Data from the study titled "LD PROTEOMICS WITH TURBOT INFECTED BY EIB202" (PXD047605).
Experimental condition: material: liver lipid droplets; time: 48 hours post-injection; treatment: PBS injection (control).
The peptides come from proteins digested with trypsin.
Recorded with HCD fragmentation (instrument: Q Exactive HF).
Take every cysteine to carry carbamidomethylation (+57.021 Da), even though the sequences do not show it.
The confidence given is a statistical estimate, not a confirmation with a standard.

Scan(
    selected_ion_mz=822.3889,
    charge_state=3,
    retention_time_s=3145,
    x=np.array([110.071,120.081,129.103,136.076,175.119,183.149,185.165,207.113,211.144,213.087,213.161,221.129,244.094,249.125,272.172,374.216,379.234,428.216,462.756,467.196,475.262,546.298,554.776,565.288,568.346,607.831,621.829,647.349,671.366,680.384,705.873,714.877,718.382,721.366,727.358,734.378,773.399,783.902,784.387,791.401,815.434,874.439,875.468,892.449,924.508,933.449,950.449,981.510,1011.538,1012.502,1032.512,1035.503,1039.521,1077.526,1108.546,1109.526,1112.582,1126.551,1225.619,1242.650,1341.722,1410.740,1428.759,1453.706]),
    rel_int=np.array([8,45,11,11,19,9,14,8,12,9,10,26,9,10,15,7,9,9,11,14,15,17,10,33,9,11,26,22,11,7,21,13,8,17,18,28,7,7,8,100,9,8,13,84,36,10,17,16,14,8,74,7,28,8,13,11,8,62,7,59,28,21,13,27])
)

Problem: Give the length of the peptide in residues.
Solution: It has 22 residues.

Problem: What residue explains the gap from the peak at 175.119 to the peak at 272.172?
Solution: The difference is 97.053, which corresponds to proline (P), residue mass 97.053.

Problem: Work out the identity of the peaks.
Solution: 175.119: y1 +R, 272.172: y2 +P, 680.384: y6, 924.508: y8 +PF, 462.756: y8(2+), 1011.538: y9 +S, 1112.582: y10 +T, 1453.706: y13 +PDE, 727.358: y13(2+), 783.902: y14(2+) +L, 950.449: y17(2+) +AM[Oxidation]D, 1035.503: y19(2+) +AV, 249.125: b2 +TF, 467.196: b4 +M[Oxidation]A, 221.129: a2, 110.071: Imm-H, 120.081: Imm-F

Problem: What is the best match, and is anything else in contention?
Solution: TFM[Oxidation]AVAM[Oxidation]DLPDETSPFGTIHPR
Certainty: 0.99
Probable second peptide in the scan: AGDALVGHPDVPLVSFTGSTATAQR (3+), giving 244.094: b3, 374.216: y3, 428.216: b5, 475.262: y4, 546.298: y5, 647.349: y6, 721.366: b8, 734.378: y7, 791.401: y8, 892.449: y9, 933.449: b10, 1032.512: b11, 1039.521: y10, 1126.551: y11, 1225.619: y12, 1242.650: b13, 1341.722: b14